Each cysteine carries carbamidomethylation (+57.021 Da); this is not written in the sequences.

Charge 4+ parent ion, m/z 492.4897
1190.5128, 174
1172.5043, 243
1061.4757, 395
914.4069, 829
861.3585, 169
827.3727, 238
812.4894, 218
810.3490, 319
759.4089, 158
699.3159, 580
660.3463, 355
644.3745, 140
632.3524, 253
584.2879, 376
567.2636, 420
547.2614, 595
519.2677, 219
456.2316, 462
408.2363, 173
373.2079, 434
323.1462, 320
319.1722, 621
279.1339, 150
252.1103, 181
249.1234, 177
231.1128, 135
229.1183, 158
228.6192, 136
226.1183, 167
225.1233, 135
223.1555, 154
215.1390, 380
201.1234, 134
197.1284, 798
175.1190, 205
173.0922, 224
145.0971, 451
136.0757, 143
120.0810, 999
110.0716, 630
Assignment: ELANHIVEFSQDQHGSR
Estimated confidence: 0.99
Monoisotopic mass: 1965.9293 Da | Error: +0.2 ppm | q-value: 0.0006 | Stretches of unproven order: E1-V7, G15-S16
Peaks accounted for:
120.0810,imm(F)
914.4069,y8
110.0716,imm(H)
319.1722,y3
547.2614,b5-18
699.3159,y6
456.2316,y4
567.2636,y5-17
1061.4757,y9
215.1390,a2
584.2879,y5
660.3463,b6-18
323.1462,int(ANH)
810.3490,y7-17
1172.5043,y10-18
827.3727,y7
175.1190,y1
252.1103,int(NH)
1190.5128,y10
759.4089,b7-18
229.1183,int(VE)
228.6192,y4(2+)
225.1233,b2-18
201.1234,int(VE-28)

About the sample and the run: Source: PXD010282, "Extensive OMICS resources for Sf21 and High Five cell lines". Species in the dataset: Spodoptera frugiperda and Trichoplusia ni. The protease used was trypsin. Peaks come from MaxQuant's processed lists, in which most multiply charged fragments are given as 1+.